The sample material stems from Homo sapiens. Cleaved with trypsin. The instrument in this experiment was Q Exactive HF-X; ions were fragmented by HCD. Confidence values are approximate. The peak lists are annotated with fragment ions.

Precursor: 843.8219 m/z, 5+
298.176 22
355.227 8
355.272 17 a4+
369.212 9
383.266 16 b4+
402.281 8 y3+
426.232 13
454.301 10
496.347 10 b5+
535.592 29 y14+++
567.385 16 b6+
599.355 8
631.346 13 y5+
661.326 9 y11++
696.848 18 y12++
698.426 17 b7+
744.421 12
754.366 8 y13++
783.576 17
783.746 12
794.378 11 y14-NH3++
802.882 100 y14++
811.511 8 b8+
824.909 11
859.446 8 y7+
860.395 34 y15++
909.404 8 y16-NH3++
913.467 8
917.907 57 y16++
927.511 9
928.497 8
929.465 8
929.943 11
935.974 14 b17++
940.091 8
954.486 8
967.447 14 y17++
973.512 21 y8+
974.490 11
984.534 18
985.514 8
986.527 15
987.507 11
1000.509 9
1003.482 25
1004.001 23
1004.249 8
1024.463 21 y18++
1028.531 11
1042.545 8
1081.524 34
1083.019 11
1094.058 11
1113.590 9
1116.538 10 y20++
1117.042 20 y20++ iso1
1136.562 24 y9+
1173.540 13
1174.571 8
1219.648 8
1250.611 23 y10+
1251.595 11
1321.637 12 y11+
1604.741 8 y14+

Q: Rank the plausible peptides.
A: VLGILAMIDEGETDWKVIAINVDDPDAANYNDINDVKR
P(correct): 0.99

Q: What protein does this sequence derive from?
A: Inorganic pyrophosphatase (PPA1, Q15181), residues 140 to 177.

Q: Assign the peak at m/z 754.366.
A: m/z 754.366, ion y13++, the last 13 residues (DAANYNDINDVKR), charge 2+.

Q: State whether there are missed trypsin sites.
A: Total missed: 2 (after K16 and K37).